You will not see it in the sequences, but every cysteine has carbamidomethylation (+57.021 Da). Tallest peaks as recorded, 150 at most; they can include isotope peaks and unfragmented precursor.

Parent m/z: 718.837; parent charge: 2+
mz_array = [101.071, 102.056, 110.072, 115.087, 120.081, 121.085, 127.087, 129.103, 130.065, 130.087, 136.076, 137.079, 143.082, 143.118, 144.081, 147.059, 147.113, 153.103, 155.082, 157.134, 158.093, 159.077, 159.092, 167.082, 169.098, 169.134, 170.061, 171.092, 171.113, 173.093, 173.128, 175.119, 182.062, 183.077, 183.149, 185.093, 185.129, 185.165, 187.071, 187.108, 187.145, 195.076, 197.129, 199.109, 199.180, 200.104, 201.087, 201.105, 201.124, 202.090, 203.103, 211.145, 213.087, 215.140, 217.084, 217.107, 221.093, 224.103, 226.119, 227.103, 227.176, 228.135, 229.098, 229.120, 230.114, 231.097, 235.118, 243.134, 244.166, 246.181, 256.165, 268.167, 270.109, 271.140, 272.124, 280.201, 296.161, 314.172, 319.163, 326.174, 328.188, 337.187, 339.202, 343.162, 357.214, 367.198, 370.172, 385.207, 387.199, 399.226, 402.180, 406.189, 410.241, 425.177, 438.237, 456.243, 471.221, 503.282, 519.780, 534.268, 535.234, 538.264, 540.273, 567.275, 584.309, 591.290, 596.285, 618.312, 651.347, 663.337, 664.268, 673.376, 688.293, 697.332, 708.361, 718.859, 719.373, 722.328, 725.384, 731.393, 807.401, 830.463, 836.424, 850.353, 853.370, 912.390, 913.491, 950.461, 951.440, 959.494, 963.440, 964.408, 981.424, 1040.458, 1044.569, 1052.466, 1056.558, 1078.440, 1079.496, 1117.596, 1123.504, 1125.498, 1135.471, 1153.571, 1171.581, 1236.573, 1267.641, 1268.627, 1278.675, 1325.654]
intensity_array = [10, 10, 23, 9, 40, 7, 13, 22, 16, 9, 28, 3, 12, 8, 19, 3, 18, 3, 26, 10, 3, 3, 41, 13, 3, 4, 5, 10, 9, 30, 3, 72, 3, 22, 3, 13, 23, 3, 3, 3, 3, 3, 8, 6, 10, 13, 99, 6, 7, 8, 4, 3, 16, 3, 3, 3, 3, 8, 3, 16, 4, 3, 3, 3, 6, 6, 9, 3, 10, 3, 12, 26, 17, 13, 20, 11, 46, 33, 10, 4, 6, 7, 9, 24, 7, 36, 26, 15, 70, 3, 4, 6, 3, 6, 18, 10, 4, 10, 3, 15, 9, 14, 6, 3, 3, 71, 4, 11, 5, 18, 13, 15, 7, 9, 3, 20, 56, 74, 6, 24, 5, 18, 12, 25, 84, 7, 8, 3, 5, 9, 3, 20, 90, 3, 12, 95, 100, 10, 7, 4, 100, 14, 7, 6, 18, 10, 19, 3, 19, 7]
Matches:
#1 EAIAAQMMGFPDR, probability 0.99
PTMs: none
Elemental formula: C61H97N17O19S2
Calculated mass: 1435.6588 Da
Protein match: Cyanate hydratase (cyn1, A0A8S9A359)
Organism: Sordaria macrospora
Annotation:
y1	175.119
y3	387.199
y4	534.268
y5	591.290
y6	722.328
y7	853.370
y8	981.424
y9	1052.466
y10	1123.504
y11	1236.573
b2	201.087
b3	314.172
b4	385.207
b5	456.243
b6	584.309
y1-17	158.093
y3-17	370.172
y8-17	964.408
b2-18	183.077
b3-18	296.161
b4-18	367.198
b5-18	438.237
b6-17	567.275
b7-18	697.332
a1	102.056
a2	173.093
a4	357.214
int AA-28	115.087
int AA	143.082
int AI-28	157.134
int PD-28	185.093
int AI	185.129
int AQ	200.104
int PD	213.087
int AIA	256.165
int AAQ	271.140
int AAQM	402.180
immonium Q	101.071
immonium F	120.081
immonium F isotope	121.085
b2 isotope	202.090

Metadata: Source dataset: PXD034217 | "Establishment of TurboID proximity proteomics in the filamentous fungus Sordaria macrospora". Sample source (organism): Sordaria macrospora. Conditions of this sample: material: mycelium; medium: Sordaria Westergaard's medium with 50 nM biotin and 40 mg/L arginine; time: 4 days growth; treatment: biotin boost 10 µM, 30 min; extract: biotin affinity purification (Strep-Tactin). The digest was prepared with trypsin. Instrument of acquisition: Q Exactive HF. Where isotope peaks gave a fragment's charge, it was converted to its singly charged m/z.